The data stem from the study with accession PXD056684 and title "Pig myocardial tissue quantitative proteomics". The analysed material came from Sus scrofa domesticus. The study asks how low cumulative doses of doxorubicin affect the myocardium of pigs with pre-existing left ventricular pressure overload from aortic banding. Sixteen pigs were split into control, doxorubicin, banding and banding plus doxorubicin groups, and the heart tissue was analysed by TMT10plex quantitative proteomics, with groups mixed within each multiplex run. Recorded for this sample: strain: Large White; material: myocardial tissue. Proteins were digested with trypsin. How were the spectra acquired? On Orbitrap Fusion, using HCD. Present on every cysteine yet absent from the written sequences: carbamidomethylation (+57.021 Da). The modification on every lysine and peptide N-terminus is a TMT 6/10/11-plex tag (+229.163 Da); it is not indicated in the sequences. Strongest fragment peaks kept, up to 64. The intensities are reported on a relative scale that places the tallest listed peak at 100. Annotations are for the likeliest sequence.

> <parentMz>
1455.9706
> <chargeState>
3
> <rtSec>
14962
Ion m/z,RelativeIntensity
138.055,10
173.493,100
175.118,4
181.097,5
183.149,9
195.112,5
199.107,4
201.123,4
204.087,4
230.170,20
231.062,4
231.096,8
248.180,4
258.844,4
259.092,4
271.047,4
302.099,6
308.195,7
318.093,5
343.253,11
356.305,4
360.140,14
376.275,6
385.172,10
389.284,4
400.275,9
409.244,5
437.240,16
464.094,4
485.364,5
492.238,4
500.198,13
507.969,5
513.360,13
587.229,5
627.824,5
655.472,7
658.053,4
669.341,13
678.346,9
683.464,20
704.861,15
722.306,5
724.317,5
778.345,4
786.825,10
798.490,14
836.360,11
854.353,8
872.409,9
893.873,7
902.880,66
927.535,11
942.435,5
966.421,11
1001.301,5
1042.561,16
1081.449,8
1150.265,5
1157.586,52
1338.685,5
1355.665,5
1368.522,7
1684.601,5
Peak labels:
902.880  y16++
1157.586  b9
230.170  cleaved tag
683.464  b5
437.240  internal-PPLE
1042.561  b8
798.490  b6
360.140  internal-TEE
500.198  internal-PTADD
513.360  b3
927.535  b7
966.421  y8
343.253  b1
385.172  internal-DPTA
400.275  b2
854.353  y15++
1081.449  y9
655.472  a5
893.873  y16-H2O++
308.195  internal-PPL
1368.522  y12
302.099  internal-ADD
587.229  internal-PTADDS
318.093  internal-DDS
485.364  a3
778.345  y6
What it could be:
1) LGLGIDEDDPTADDSSAAVTEEMPPLEGDDDTSRMEEVD | fairly confident
Mods: only the fixed ones | Calculated mass: 4364.8999 Da | Mass error: -2.3 ppm | Intensity explained: 53% | Bond coverage: 14 of 38 | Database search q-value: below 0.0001